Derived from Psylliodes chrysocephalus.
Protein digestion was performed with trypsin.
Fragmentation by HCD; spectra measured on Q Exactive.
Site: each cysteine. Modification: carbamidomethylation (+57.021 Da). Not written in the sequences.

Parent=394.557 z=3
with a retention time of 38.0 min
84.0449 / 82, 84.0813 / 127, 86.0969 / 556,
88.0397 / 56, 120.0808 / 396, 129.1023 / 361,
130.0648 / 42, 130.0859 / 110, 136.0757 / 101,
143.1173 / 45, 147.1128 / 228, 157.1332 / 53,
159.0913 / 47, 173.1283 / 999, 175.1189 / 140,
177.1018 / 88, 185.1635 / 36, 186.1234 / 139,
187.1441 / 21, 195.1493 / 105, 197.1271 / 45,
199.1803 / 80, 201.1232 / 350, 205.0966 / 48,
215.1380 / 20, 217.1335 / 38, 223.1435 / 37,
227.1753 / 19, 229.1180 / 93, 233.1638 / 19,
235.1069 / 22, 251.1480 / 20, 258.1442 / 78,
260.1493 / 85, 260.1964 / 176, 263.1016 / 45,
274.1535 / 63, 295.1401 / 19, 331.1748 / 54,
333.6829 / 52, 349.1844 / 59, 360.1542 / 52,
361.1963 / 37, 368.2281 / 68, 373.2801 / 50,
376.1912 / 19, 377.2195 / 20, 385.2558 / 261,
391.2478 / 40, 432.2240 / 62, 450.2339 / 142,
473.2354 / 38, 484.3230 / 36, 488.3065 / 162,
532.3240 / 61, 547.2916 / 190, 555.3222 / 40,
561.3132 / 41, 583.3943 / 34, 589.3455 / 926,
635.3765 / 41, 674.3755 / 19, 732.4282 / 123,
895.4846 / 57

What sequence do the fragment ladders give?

The precursor's neutral mass is 1180.649 Da, given m/z 394.557 and charge 3+.

The y ions, taken from the C-terminus, build up from water plus a proton (19.018):
y1 147.1128: +128.0950 = K
y2 260.1964: +113.0836 = L/I
y3 373.2801: +113.0837 = L/I
y4 488.3065: +115.0264 = D
y5 635.3765: +147.0700 = F
y6 732.4282: +97.0517 = P
y7 895.4846: +163.0564 = Y
The last y ion falls 286.17 short of MH+, which corresponds to an open gap

b-ion series, N-terminus onward, starting at 1.007 (a proton):
b(n) 450.2339: +449.2266 = an open gap
b(n) 547.2916: +97.0577 = P

Together the steps give <286.17>YPFDLLK, with each open stretch written as its mass. Leu and Ile weigh the same, so both are written L.

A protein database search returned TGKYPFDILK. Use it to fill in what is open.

286.17 Da is TGK, whose residues add up to 286.164.
Calculated mass 1180.649 Da; observed 1180.649 Da.

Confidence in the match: 0.99
Assigned peaks: 86.0969 = imm(L/I) | 120.0808 = imm(F) | 129.1023 = y1-H2O | 147.1128 = y1 | 547.2916 = b5 | 260.1964 = y2 | 488.3065 = y4 | 450.2339 = b4 | 84.0813 = imm(K-NH3) | 732.4282 = y6 | 130.0859 = y1-NH3 | 136.0757 = imm(Y) | 432.2240 = b4-H2O | 349.1844 = GKY internal | 895.4846 = y7 | 88.0397 = imm(D) | 360.1542 = PFD internal | 373.2801 = y3 | 635.3765 = y5 | 473.2354 = PFDI internal | 187.1441 = y3++